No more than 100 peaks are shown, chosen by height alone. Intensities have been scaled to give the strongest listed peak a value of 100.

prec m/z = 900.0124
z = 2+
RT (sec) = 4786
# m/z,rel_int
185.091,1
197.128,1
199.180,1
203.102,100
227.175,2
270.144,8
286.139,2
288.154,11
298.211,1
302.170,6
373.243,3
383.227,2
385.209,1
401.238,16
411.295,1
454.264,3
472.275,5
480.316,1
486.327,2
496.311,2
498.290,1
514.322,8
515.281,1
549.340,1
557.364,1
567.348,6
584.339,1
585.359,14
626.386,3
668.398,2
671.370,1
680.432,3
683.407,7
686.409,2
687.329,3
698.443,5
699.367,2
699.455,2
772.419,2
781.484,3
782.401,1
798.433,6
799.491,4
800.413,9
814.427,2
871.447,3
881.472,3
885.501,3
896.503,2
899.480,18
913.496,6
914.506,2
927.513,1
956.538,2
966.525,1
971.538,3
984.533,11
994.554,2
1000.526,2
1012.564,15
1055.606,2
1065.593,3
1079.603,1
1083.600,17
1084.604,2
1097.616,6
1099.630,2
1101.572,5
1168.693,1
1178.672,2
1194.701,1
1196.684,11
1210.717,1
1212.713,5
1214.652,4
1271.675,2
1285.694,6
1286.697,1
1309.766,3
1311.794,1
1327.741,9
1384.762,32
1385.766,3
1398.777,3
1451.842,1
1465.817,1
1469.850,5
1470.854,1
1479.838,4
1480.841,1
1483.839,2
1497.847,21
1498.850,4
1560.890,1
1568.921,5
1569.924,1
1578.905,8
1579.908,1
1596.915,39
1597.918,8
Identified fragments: 203.102 [y2 +PS], 302.170 [y3 +V], 472.275 [y5 +GL], 885.501 [y9], 1000.526 [y10 +D], 1101.572 [y11 +T], 1214.652 [y12 +L], 1285.694 [y13 +A], 1398.777 [y14 +I], 288.154 [b3 +SSI], 401.238 [b4 +I], 514.322 [b5 +I], 585.359 [b6 +A], 698.443 [b7 +L], 799.491 [b8 +T], 971.538 [b10 +DG], 1099.630 [b11 +K], 1212.713 [b12 +L], 1327.741 [b13 +D], 1384.762 [b14 +G], 1497.847 [b15 +L], 1596.915 [b16 +V], 185.091 [y2-H2O], 454.264 [y5-H2O], 270.144 [b3-H2O], 383.227 [b4-H2O], 496.311 [b5-H2O], 567.348 [b6-H2O], 680.432 [b7-H2O], 781.484 [b8-H2O], 896.503 [b9-H2O], 1194.701 [b12-H2O], 1479.838 [b15-H2O], 1578.905 [b16-H2O], 373.243 [a4], 486.327 [a5], 557.364 [a6], 1469.850 [a15], 1568.921 [a16], 197.128 [int(VP)], 199.180 [int(II-CO)], 227.175 [int(II)], 286.139 [int(LDG)], 298.211 [int(IIA)], 385.209 [int(DGLV)], 411.295 [int(IIIA)], 1286.697 [y13 M+1], 1385.766 [b14 M+1], 1470.854 [a15 M+1], 1480.841 [b15-H2O M+1], 1498.850 [b15 M+1], 1569.924 [a16 M+1], 1579.908 [b16-H2O M+1], 1597.918 [b16 M+1]
Best hit: SSIIIALTDGKLDGLVPS, 0.99
Modified residues: none
Formula: C80H139N19O27
Theoretical neutral mass: 1798.0088 Da
Error: +0.8 ppm
Cleavages seen: 14 of 17
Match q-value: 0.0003
From protein: Anthrax toxin receptor (ANTXR2, A0AAA9RZM4)
Species: Bos taurus
Order taken from the database: S1-I3, P17-S18

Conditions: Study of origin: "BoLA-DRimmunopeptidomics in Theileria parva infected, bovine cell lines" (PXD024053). Origin (species): Bos taurus. Cell lysis, BoLA-I depletion then BoLA-DR immunoaffinity capture (ILA-21), acid elution, RP-HPLC fractionation with odd/even pooling; nanoLC-MS/MS on PepMap C18, HCD top20 on Orbitrap Fusion Lumos or Q Exactive HF-X. No digest: the peptides were measured without adding a protease.